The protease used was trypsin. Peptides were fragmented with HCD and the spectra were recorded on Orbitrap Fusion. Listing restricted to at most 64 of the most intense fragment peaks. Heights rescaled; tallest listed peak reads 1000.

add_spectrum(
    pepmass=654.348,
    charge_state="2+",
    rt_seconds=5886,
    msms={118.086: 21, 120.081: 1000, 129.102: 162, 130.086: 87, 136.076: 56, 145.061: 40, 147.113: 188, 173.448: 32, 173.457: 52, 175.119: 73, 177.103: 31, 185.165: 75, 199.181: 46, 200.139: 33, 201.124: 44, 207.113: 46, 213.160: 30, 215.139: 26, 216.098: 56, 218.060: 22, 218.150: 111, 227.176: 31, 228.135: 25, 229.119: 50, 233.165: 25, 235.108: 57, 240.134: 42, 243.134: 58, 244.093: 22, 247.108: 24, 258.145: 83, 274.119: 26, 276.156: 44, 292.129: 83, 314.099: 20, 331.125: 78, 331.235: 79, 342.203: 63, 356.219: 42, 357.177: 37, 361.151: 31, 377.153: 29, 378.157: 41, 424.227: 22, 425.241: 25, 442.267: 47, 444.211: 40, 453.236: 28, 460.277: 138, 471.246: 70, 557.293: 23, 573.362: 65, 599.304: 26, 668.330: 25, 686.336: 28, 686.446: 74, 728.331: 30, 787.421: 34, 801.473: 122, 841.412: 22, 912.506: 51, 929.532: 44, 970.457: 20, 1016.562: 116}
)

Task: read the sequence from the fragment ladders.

Given a precursor m/z of 654.348 and a charge of 2+, the neutral mass equals 1306.681 Da.

y ladder from the C-terminus, baseline water + proton = 19.018:
y1 147.113: +128.095 = K
y2 218.150: +71.037 = A
y3 331.235: +113.085 = L/I
y4 460.277: +129.042 = E
y5 573.362: +113.085 = L/I
y6 686.446: +113.084 = L/I
y7 801.473: +115.027 = D
y8 929.532: +128.059 = Q
y9 1016.562: +87.030 = S
Whole peptide (MH+) minus the last y ion: 291.13 = a gap consistent with Q + Y

b ladder, read from the N-terminal end, beginning with a proton (1.007):
b2 145.061: +144.054 = a gap consistent with G + S
b3 292.129: +147.068 = F

The steps fix {144.054}FSQDLLELAK, where a mass stands for residues that they leave open. L stands for leucine or isoleucine, which have the same mass.

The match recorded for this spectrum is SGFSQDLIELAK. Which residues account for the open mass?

Gap 144.054 -> SG (144.053)
The peptide's calculated mass is 1306.677 Da.

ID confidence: almost certain
Peak labels:
120.081 → imm F
129.102 → y1-18
130.086 → y1-17
145.061 → b2
147.113 → y1
199.181 → int. LI-28
200.139 → y2-18
201.124 → y2-17
207.113 → int. FS-28
215.139 → int. IE-28
216.098 → int. SQ
218.150 → y2
227.176 → int. LI
229.119 → int. DL
235.108 → int. FS
243.134 → int. IE
244.093 → int. QD
274.119 → b3-18
292.129 → b3
331.125 → int. SQD
331.235 → y3
342.203 → int. DLI
356.219 → int. LIE
357.177 → int. QDL
361.151 → b4-18
442.267 → y4-18
444.211 → int. SQDL
460.277 → y4
471.246 → int. DLIE
573.362 → y5
686.446 → y6
801.473 → y7
912.506 → y8-17
929.532 → y8
1016.562 → y9